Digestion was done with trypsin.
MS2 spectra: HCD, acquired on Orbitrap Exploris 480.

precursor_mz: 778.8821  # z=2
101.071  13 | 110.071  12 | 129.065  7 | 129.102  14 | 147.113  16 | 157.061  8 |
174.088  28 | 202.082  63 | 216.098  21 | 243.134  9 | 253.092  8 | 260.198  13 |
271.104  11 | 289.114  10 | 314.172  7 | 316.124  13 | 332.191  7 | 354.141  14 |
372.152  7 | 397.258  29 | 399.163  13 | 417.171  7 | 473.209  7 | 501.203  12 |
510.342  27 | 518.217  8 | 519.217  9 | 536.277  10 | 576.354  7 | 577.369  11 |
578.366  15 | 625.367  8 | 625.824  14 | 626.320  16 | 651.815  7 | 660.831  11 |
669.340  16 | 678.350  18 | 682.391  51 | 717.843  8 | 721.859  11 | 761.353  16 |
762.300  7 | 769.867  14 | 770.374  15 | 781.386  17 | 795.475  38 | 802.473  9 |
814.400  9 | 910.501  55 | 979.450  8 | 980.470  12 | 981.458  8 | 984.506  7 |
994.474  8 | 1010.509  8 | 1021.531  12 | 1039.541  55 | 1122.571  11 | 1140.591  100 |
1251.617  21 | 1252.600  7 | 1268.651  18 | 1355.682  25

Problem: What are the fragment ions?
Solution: immonium Q at 101.071, immonium H at 110.071, y1-H2O+ at 129.102, y1+ at 147.113, a2+ at 174.088, b2+ at 202.082, internal SQ at 216.098, y2+ at 260.198, b3-H2O+ at 271.104, b3+ at 289.114, y3+ at 397.258, b4-H2O+ at 399.163, b4+ at 417.171, y4+ at 510.342, b5+ at 518.217, y5+ at 625.367, y11-H2O++ at 625.824, y11-NH3++ at 626.320, y12-H2O++ at 669.340, y12++ at 678.350, y6+ at 682.391, y13++ at 721.859, b7+ at 762.300, p-NH3++ at 770.374, y7+ at 795.475, y8+ at 910.501, y9-H2O+ at 1021.531, y9+ at 1039.541, y10-H2O+ at 1122.571, y10+ at 1140.591, y11-NH3+ at 1251.617, y11+ at 1268.651, y12+ at 1355.682

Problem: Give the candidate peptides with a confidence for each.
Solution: NSSQTEDLGDLHLK (confidence 0.99)